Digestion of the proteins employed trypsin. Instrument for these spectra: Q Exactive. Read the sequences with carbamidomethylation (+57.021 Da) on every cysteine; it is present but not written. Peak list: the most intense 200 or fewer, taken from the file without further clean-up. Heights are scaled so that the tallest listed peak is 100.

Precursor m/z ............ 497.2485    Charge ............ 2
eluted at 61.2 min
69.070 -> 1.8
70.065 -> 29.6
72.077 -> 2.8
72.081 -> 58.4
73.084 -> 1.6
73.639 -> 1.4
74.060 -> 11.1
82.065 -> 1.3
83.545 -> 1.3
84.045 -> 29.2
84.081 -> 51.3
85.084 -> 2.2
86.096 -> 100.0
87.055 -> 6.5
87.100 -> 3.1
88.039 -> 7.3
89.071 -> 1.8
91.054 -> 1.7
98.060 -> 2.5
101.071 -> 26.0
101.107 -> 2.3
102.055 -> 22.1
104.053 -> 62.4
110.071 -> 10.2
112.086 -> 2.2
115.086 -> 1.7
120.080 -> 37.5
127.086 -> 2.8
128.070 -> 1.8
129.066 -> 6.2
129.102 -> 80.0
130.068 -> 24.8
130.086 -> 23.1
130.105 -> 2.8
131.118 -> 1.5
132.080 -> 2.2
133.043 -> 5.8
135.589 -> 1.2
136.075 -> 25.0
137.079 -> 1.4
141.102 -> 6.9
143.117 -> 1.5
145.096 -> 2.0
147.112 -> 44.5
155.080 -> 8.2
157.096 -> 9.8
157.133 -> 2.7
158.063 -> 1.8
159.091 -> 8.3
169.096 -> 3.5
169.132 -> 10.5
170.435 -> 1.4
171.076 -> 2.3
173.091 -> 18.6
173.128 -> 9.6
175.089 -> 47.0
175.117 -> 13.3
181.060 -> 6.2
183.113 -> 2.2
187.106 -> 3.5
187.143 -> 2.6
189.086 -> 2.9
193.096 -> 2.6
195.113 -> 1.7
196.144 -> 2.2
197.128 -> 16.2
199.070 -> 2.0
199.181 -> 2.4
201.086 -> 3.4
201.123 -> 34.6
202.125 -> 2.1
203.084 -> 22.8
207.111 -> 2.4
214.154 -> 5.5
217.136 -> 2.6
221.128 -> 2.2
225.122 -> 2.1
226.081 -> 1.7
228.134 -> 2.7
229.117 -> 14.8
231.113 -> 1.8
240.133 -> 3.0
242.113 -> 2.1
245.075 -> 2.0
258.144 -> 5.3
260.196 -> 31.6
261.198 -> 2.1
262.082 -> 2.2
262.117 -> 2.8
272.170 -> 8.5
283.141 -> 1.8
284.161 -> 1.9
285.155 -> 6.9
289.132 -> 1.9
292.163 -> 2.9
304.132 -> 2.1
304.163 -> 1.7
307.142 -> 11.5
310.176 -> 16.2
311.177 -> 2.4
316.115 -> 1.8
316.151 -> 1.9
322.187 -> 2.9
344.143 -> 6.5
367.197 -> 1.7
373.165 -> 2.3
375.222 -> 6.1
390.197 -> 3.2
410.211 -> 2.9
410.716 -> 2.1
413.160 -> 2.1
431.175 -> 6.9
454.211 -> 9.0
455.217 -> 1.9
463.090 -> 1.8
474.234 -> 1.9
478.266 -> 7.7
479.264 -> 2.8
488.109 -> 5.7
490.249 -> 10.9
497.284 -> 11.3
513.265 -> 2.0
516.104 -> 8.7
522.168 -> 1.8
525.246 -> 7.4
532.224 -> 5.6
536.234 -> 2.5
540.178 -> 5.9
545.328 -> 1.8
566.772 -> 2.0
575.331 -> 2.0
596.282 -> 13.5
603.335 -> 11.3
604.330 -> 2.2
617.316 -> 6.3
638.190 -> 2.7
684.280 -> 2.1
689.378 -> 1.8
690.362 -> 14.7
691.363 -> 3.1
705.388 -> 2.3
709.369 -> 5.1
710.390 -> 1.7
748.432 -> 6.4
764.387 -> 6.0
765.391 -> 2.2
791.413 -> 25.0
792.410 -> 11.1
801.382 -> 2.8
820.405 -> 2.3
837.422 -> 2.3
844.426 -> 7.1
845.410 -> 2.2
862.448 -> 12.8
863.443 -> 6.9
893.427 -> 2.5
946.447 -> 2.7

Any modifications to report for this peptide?
Modifications to report: none.

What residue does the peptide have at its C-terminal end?
K, that is, lysine.

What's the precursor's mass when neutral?
A neutral mass of 992.482 Da follows from (m/z − 1.00728) × 2.

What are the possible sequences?
1. MATSIDDLK: confident

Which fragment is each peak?
imm. T = 74.060 | imm. K-NH3 = 84.081 | imm. K-NH3 13C = 85.084 | imm. L/I = 86.096 | imm. L/I 13C = 87.100 | imm. D = 88.039 | imm. K = 101.107 | imm. M = 104.053 | y1-H2O = 129.102 | y1-NH3 = 130.086 | y1-H2O 13C = 130.105 | y1 = 147.112 | a2 = 175.089 | b2 = 203.084 | y2 = 260.196 | y2 13C = 261.198 | b3 = 304.132 | int(SID) = 316.151 | int(IDD) = 344.143 | y3 = 375.222 | int(SIDD) = 431.175 | y4 = 490.249 | y5 = 603.335 | y6 = 690.362 | y6 13C = 691.363 | y7 = 791.413 | y7 13C = 792.410 | y8 = 862.448

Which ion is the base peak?
Assignment for m/z 86.096: imm. L/I, i.e. the immonium ion of leucine or isoleucine.

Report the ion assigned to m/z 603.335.
For m/z 603.335, the assignment is y5: the last 5 residues (IDDLK), charge 1+.